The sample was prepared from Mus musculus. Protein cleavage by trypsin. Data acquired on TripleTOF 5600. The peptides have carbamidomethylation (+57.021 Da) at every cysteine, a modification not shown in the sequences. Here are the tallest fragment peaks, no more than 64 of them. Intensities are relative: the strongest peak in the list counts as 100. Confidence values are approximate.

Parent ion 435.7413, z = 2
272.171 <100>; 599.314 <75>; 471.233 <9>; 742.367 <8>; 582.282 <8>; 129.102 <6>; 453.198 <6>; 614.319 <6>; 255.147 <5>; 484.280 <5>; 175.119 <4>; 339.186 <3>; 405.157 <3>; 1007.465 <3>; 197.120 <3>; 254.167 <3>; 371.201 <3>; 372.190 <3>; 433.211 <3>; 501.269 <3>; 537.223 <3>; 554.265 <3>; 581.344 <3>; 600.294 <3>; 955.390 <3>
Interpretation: KQNLDPR
ID confidence: secure
Competing matches: none
Modified residues: none | Elemental formula: C36H63N13O12 | Intensity explained: 76% | Cleavages seen: 5 of 6 | Source protein: Sodium-coupled monocarboxylate transporter 1 (Slc5a8, Q8BYF6) | Location: 547-553 | Measured neutral mass: 869.468 Da | Stretches of unproven order: K1-Q2
Peak identities: 175.12 (y1), 255.15 (y2-NH3), 272.17 (y2), 371.20 (b3), 484.28 (b4), 582.28 (b5-NH3), 599.31 (b5), 614.32 (y5)